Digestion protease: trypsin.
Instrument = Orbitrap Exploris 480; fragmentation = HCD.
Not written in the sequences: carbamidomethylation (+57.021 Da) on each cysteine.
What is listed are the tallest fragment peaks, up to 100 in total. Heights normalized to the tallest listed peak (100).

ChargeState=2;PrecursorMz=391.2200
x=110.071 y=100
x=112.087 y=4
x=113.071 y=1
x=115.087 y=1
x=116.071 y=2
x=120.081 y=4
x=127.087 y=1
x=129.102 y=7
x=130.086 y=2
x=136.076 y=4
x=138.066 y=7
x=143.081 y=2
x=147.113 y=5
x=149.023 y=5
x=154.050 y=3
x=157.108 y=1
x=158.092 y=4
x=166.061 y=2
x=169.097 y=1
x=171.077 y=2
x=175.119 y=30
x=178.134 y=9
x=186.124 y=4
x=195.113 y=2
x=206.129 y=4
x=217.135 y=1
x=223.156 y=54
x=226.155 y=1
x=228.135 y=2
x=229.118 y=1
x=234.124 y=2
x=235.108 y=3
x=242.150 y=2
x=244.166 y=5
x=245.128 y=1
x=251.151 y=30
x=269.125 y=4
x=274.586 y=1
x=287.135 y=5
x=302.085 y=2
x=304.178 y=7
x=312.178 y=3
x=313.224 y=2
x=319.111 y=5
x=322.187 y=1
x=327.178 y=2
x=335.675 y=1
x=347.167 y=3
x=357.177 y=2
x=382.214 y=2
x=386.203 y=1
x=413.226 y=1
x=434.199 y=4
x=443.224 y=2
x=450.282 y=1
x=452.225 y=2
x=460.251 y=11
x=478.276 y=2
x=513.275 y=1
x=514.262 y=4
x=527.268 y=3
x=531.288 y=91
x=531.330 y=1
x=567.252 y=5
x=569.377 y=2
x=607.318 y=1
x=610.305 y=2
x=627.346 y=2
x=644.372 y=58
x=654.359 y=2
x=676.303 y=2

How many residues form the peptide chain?
Number of residues: 7.

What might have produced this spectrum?
* HLAGVER | 98%

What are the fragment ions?
110.071 (immonium H), 112.087 (immonium R-NH3), 157.108 (y1-H2O), 158.092 (y1-NH3), 175.119 (y1), 223.156 (a2), 228.135 (internal AGV), 229.118 (internal VE), 242.150 (internal LAG), 251.151 (b2), 287.135 (y2-NH3), 304.178 (b3-H2O), 322.187 (b3), 357.177 (internal AGVE), 382.214 (parent-H2O^2), 386.203 (y3-NH3), 443.224 (y4-NH3), 450.282 (a5), 460.251 (y4), 478.276 (b5), 513.275 (y5-H2O), 514.262 (y5-NH3), 531.288 (y5), 607.318 (b6), 627.346 (y6-NH3), 644.372 (y6)

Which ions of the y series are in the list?
y1, y4, y5 and y6.

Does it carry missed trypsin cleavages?
Zero missed sites.